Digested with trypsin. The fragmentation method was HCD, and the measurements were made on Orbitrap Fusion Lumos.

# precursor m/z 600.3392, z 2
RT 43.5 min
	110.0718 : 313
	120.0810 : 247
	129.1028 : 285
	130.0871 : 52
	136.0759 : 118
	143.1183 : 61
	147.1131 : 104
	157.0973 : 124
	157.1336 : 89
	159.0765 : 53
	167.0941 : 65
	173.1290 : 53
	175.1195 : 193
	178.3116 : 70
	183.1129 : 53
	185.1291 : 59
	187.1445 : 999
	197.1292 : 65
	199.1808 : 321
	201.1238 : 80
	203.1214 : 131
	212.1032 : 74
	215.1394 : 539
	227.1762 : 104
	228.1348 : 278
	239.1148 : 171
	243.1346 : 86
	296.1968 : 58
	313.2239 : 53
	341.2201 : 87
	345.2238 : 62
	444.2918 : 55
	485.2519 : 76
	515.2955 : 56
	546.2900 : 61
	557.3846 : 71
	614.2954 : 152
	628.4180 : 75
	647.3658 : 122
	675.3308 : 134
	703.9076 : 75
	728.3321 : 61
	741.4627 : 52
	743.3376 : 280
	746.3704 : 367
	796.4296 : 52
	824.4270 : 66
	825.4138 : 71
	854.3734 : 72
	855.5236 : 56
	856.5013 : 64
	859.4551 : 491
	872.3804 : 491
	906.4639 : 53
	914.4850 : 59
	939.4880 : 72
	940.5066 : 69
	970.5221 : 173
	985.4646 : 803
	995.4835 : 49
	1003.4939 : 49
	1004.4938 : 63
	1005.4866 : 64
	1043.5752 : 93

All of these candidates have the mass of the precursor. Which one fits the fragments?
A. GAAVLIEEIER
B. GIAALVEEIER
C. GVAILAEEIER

C
Counting the matched b and y ions gives 3 for A, 3 for B and 9 for C.

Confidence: 99%
Fragment assignments:
| m/z | ion |
|---|---|
| 129.1028 | a2 |
| 157.0973 | b2 |
| 175.1195 | y1 |
| 228.1348 | b3 |
| 313.2239 | a4 |
| 341.2201 | b4 |
| 546.2900 | y4 |
| 675.3308 | y5 |
| 746.3704 | y6 |
| 859.4551 | y7 |
| 1043.5752 | y9 |